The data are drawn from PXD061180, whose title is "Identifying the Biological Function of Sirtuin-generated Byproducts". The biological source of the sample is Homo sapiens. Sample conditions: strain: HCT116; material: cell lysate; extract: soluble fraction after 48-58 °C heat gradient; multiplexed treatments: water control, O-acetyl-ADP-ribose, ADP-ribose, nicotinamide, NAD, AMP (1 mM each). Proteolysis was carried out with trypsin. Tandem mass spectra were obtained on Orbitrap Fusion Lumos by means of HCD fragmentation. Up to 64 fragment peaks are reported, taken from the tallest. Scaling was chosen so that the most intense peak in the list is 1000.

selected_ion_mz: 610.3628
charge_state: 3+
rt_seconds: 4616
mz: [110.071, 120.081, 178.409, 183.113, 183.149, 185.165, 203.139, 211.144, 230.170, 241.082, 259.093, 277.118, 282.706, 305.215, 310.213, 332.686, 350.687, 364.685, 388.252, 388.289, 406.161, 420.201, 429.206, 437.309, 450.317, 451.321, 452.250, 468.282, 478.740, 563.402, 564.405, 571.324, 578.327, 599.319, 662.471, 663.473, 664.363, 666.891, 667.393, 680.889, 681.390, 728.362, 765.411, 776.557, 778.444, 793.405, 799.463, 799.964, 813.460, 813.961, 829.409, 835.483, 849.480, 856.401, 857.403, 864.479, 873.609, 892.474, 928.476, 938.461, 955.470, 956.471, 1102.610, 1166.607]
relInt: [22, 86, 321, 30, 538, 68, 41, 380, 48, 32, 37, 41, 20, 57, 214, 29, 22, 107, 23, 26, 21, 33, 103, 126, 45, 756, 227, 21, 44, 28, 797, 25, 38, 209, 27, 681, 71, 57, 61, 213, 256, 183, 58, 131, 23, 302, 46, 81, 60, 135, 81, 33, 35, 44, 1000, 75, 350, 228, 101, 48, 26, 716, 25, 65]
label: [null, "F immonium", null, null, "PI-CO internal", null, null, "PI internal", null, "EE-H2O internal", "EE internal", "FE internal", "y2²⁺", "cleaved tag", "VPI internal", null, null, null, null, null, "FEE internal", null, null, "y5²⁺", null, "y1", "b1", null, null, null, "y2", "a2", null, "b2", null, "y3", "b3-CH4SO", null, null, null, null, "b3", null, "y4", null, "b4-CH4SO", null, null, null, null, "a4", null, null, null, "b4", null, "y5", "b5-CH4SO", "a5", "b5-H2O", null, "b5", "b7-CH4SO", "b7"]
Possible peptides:
1. (tmtpro)-M(ox)FEEVPIVIK(tmtpro), almost certain, 99%
Molecular formula: C73[13C]14H143N13[15N]4O22S
Theoretical neutral mass: 1828.0665 Da
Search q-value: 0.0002
From protein: Eukaryotic translation initiation factor 3 subunit H (EIF3H, O15372)
Species: Homo sapiens
Observed mass: 1828.067 Da
Peptide ends: one end was not made by the enzyme